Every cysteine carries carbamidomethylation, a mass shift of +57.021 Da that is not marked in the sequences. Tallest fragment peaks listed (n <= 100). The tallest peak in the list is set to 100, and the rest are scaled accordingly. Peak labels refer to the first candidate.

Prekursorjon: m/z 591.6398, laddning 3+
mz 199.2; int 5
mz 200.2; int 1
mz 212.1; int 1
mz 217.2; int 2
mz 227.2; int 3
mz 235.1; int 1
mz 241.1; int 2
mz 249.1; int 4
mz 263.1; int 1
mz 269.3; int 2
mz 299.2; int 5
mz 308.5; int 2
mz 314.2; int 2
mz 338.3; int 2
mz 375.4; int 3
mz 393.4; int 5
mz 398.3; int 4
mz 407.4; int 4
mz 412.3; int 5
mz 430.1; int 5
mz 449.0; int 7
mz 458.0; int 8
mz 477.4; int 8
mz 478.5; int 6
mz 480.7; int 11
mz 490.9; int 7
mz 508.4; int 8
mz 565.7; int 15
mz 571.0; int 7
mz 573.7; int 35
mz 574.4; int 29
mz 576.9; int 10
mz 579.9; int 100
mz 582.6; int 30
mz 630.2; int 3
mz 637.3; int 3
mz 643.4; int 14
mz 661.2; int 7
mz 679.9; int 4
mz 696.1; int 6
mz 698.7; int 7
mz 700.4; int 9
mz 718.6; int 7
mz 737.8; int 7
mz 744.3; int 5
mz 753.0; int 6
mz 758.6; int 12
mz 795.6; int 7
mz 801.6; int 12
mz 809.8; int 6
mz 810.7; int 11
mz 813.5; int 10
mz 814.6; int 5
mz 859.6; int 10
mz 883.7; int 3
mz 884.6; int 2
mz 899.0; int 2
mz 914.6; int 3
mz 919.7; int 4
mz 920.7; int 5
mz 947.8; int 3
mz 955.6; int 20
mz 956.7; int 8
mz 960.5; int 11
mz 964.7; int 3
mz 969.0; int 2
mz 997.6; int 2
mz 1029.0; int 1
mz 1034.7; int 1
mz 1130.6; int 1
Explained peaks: b7++ (407.4), b3-NH3 (412.3), b8++ (458.0), y8++ (480.7), b9++ (508.4), b10++ (565.7), y11++ (637.3), y5 (643.4), b6 (700.4), b13++ (753.0), y6 (758.6), b7 (813.5), b7 iso1 (814.6), y7 (859.6), b8 (914.6), y8 (960.5), b10 (1130.6)
Best hit: QYHASIITTDFNLNK[Label:13C(6)15N(2)]
Probability: 0.99
Close rivals: none
Intensity explained: 24% | Backbone bonds with an ion: 7 of 14 | Source protein: N-terminal deoxyribonuclease (NWMN_0489, A0A0H3KB41) | Residues: 250-264 | Species: Staphylococcus aureus | Measured neutral mass: 1771.898 Da | Order taken from the database: Q1-A4, S5-I6, F11-L13, N14-K15

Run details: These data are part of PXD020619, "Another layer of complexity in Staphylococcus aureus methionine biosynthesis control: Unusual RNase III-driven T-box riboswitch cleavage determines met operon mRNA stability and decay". Biological source: Staphylococcus aureus subsp. aureus str. Newman. The peptides come from proteins digested with trypsin. Low-resolution MS/MS; allow 0.5 m/z on fragment masses.